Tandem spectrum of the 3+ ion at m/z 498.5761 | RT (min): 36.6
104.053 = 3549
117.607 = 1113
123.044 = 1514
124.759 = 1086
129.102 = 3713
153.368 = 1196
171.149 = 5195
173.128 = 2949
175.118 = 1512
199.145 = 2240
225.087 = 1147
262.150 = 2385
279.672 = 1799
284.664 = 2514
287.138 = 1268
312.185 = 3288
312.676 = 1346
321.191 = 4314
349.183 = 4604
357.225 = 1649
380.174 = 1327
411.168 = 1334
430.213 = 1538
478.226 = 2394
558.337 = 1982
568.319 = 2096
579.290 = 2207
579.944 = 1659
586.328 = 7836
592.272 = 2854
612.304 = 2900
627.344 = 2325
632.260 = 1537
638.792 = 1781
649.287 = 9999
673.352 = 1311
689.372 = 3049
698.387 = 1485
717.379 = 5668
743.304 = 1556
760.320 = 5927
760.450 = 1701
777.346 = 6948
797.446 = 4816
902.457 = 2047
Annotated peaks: {"y1": 175.118, "y2": 262.150, "y3": 349.183, "y4": 478.226, "y5": 592.272, "y6": 649.287, "y7": 777.346, "b3": 357.225, "b5": 586.328, "b6": 717.379, "b8": 902.457, "y6-NH3": 632.260, "y7-NH3": 760.320, "y7-H2O^2": 380.174, "y11-NH3^2": 638.792, "b5-H2O": 568.319, "b5-H2O^2": 284.664, "a2": 173.128, "a5": 558.337, "a6": 689.372, "imm M": 104.053}
Best hit: SLRQTMQGNESSR
Probability correct: 0.99
Formula: C57H100N22O23S; Monoisotopic mass: 1492.7052 Da; Precursor mass error: +0.8 ppm; Intensity explained: 59%; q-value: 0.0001

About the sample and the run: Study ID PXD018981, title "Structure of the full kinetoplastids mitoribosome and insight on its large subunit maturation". The study's record names Leishmania tarentolae and Trypanosoma cruzi cruzi. The proteins were cleaved with trypsin. Spectra from Q Exactive.